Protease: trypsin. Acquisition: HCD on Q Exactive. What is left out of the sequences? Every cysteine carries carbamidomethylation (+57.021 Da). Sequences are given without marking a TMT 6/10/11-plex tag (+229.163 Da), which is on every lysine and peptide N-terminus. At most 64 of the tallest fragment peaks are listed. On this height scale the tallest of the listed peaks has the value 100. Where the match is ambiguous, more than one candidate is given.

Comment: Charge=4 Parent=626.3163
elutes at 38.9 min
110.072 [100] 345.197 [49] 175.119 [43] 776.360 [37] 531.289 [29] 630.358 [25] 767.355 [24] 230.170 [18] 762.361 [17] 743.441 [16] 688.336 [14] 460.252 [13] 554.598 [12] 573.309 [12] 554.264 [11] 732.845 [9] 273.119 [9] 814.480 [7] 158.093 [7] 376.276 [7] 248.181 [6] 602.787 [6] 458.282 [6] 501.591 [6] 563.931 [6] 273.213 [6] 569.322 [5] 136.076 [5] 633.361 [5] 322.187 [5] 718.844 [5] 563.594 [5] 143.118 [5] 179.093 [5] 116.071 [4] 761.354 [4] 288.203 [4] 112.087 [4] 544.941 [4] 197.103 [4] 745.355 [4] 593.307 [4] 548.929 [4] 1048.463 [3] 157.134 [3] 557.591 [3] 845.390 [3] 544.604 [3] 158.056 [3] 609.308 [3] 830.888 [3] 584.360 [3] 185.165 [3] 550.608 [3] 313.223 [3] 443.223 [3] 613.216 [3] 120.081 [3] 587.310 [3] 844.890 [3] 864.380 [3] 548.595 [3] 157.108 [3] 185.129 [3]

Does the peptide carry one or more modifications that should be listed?
Yes. Present: deamidation on N1.

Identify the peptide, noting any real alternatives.
N(deam)IDDGTSDRPYSHALVAGIDR, very high, 99%

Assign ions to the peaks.
110.072 imm H
345.197 b1
175.119 y1
776.360 b12++
531.289 y5
630.358 y6
767.355 b12-H2O++
230.170 tag ion
743.441 y7
688.336 b4
460.252 y4
573.309 b3
732.845 b11++
273.119 y2-NH3
814.480 y8
158.093 y1-NH3
602.787 b9++
458.282 b2
563.931 b13+++ isotope
136.076 imm Y
322.187 HAL internal
563.594 b13+++
112.087 imm R-NH3
745.355 b5
1048.463 b8
157.134 AL-CO internal
845.390 b13++ isotope
443.223 y4-NH3
844.890 b13++
157.108 y1-H2O
185.129 AL internal

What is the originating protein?
Large ribosomal subunit protein eL27 (Rpl27, P61358), residues 28 to 48.